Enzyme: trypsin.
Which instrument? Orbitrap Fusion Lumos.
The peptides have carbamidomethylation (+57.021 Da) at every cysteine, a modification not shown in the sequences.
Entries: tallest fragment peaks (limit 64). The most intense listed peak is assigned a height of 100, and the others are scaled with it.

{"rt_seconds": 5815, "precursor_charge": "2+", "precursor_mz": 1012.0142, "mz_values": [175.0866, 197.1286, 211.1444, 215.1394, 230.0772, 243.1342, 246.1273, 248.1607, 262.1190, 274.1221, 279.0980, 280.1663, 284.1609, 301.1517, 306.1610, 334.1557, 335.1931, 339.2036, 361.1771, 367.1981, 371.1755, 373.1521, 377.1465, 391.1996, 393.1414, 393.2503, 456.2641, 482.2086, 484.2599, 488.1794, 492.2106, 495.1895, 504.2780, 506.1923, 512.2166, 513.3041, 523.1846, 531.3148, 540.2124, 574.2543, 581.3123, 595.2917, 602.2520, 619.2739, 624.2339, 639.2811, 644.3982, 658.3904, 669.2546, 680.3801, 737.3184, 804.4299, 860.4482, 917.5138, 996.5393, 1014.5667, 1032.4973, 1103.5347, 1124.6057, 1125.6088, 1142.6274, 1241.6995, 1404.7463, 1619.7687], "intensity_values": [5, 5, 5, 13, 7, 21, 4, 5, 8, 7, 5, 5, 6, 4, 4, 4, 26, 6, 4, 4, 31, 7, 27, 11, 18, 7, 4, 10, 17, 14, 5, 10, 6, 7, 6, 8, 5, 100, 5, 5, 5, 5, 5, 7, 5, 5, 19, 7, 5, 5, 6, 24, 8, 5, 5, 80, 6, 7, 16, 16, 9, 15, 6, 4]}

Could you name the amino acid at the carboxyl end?
Lysine, written K.

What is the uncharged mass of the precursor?
By the relation M = (m/z − 1.00728) × 2, M is 2022.014 Da.

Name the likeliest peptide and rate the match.
1. IEFNDYVQPICLPVSTK | 0.99

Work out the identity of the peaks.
[(248.1607, "y2"), (335.1931, "y3"), (531.3148, "y5"), (644.3982, "y6"), (804.4299, "y7"), (917.5138, "y8"), (1014.5667, "y9"), (1142.6274, "y10"), (1241.6995, "y11"), (1404.7463, "y12"), (243.1342, "b2"), (619.2739, "b5"), (513.3041, "y5-18"), (1124.6057, "y10-18"), (1125.6088, "y10-17"), (602.2520, "b5-17"), (215.1394, "a2"), (197.1286, "internal PV"), (211.1444, "internal PI"), (230.0772, "internal ND"), (246.1273, "internal IC-28"), (262.1190, "internal FN"), (274.1221, "internal IC"), (279.0980, "internal DY"), (284.1609, "internal PVS"), (339.2036, "internal QPI"), (371.1755, "internal PIC"), (377.1465, "internal FND"), (391.1996, "internal YVQ"), (393.1414, "internal NDY"), (484.2599, "internal PICL"), (492.2106, "internal NDYV"), (506.1923, "internal EFND"), (540.2124, "internal FNDY"), (581.3123, "internal PICLP"), (680.3801, "internal PICLPV")]
Likely interfering peptide: FWEVISDEHGITPTGNFAGDSDLQLER, charge 3, m/z 1011.81; its peaks: b2 334.1557, y5 658.3904, y7 860.4482, y9 1032.4973, y10 1103.5347, y15 1619.7687